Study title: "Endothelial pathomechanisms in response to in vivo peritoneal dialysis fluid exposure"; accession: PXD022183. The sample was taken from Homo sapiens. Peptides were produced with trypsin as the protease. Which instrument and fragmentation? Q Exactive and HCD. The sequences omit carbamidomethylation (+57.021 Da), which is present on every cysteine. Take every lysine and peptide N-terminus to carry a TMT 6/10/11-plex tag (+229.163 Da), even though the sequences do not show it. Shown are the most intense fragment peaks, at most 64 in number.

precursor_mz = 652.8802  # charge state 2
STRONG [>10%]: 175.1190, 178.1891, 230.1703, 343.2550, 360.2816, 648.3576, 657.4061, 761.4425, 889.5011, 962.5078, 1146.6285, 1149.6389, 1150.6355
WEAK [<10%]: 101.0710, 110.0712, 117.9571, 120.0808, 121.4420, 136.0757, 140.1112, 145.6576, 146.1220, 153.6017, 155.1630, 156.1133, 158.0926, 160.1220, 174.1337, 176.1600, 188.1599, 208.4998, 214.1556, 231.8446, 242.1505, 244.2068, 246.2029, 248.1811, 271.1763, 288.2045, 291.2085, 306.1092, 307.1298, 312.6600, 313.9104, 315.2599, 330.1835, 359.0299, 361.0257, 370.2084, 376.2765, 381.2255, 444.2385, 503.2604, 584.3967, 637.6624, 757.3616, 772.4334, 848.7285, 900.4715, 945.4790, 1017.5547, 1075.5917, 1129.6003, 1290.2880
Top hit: LW(kyn)DLQQLR
Match probability: 0.90
Matched intensity: 45%
Bonds covered: 7 of 7
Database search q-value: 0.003
Precursor neutral mass: 1303.746 Da
Assignments: 175.1190: y1, 288.2045: y2, 657.4061: y5, 772.4334: y6, 962.5078: y7, 343.2550: b1, 648.3576: b3, 761.4425: b4, 889.5011: b5, 1017.5547: b6, 158.0926: y1-NH3, 271.1763: y2-NH3, 945.4790: y7-NH3, 315.2599: a1, 370.2084: int(LQQ), 101.0710: Q immonium, 230.1703: whole tag